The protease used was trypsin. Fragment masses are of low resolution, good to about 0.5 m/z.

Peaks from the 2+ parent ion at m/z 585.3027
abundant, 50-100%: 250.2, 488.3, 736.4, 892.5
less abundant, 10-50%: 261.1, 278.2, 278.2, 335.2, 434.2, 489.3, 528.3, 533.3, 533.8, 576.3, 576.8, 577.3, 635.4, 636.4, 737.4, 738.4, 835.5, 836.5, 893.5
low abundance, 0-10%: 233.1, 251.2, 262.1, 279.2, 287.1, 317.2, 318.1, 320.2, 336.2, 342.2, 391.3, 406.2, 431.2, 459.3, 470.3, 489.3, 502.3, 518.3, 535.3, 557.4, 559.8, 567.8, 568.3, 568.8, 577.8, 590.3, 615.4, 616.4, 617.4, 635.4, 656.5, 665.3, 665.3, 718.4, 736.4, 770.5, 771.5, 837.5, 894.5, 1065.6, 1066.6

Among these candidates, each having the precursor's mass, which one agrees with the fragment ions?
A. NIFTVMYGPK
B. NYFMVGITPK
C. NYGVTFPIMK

C fits best.

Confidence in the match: very strong, 99%
Explained peaks: a2 = 250.2 | b2-NH3 or y2-NH3 = 261.1 | y2 or b2 = 278.2 | b3-H2O = 317.2 | b3 = 335.2 | y3 = 391.3 | a4 = 406.2 | b4 = 434.2 | y4-H2O = 470.3 | y4 = 488.3 | y4 iso1 = 489.3 | b5-NH3 = 518.3 | y9^2 = 528.3 | b5 = 535.3 | p-H2O^2 = 576.3 | y5-H2O = 617.4 | y5 = 635.4 | y5 iso1 = 636.4 | b6-NH3 = 665.3 | y6-H2O = 718.4 | y6 = 736.4 | y6 iso1 = 737.4 | y7 = 835.5 | y7 iso1 = 836.5 | y8 = 892.5 | y8 iso1 = 893.5